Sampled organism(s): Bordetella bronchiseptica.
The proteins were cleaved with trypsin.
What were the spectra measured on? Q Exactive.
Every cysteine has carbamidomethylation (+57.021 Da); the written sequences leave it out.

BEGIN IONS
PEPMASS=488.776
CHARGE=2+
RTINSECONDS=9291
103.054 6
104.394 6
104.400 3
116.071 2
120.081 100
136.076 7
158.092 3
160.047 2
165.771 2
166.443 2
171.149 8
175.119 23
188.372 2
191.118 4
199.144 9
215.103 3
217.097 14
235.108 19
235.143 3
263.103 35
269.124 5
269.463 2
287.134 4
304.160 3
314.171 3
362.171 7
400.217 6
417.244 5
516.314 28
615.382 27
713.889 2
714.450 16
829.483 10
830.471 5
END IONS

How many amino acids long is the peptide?
It contains 8 residues.

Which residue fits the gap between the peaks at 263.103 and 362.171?
The step is 99.068; valine (V) has residue mass 99.068 and matches it.

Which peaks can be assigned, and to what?
y1 +R: 175.119
y2 +E: 304.160
y3 +L: 417.244
y4 +V: 516.314
y5 +V: 615.382
y6 +V: 714.450
y7 +D: 829.483
b2 +FD: 263.103
b3 +V: 362.171
y1-NH3: 158.092
y2-NH3: 287.134
y3-NH3: 400.217
a2: 235.108
int. VV-CO: 171.149
int. VV: 199.144
int. DV: 215.103
int. DVV: 314.171
immonium F: 120.081

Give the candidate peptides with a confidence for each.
{"FDVVVLER": "near certain, 99%"}

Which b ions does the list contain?
b2 and b3.

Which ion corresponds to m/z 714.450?
The identity of the m/z 714.450 peak is y6: the last 6 residues (VVVLER), charge 1+.

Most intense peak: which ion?
What appears at m/z 120.081 is immonium F, namely the immonium ion of phenylalanine.